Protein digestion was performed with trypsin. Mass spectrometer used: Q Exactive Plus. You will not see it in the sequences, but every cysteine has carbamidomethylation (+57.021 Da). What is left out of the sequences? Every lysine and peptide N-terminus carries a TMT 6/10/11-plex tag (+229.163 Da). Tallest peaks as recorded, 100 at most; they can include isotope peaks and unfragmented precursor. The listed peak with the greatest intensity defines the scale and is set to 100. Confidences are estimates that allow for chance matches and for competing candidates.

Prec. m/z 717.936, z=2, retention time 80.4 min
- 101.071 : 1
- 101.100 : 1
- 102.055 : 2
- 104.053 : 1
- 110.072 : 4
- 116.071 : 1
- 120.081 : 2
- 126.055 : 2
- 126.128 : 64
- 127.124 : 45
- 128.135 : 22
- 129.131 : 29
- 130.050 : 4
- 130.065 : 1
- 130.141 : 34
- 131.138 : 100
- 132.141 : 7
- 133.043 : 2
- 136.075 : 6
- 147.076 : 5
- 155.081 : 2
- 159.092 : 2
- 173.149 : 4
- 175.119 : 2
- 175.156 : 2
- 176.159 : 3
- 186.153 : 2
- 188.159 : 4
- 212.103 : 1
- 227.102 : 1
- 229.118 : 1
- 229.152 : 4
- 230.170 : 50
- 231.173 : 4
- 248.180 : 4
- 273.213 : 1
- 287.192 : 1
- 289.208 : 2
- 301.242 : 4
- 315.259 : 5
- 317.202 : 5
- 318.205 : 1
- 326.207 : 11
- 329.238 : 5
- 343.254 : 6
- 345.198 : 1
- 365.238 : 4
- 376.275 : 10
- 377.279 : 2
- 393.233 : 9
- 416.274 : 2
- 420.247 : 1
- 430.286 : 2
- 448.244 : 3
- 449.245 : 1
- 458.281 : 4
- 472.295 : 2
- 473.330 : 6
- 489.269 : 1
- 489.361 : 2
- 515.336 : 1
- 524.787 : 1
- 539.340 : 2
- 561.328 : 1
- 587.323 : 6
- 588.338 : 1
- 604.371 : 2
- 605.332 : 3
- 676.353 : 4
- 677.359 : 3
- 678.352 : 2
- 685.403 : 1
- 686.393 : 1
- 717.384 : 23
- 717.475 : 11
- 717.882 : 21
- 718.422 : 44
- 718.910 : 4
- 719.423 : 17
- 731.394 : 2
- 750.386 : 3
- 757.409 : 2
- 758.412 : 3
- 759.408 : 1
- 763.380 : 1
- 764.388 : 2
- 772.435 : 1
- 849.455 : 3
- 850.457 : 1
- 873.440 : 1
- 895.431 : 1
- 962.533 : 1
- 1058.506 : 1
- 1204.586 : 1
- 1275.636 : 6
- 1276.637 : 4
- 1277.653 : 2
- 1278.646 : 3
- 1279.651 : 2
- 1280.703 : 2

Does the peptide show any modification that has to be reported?
Modifications to report: none.

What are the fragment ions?
102.055  imm E
126.128  reporter
127.124  reporter
128.135  reporter
129.131  reporter
130.141  reporter
131.138  reporter
132.141  reporter isotope
136.075  imm Y
230.170  whole tag
231.173  whole tag isotope
301.242  a1
329.238  b1
376.275  y1
377.279  y1 isotope
430.286  a2
458.281  b2
473.330  y2
587.323  b3
750.386  b4
849.455  b5
850.457  b5 isotope
962.533  b6

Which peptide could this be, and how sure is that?
VEEYVLPK
Certainty: confident

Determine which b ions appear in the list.
b1, b2, b3, b4, b5 and b6.

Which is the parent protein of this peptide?
Alpha-2-macroglobulin like 1 (A2ML1, F6YA47), residues 212 to 219.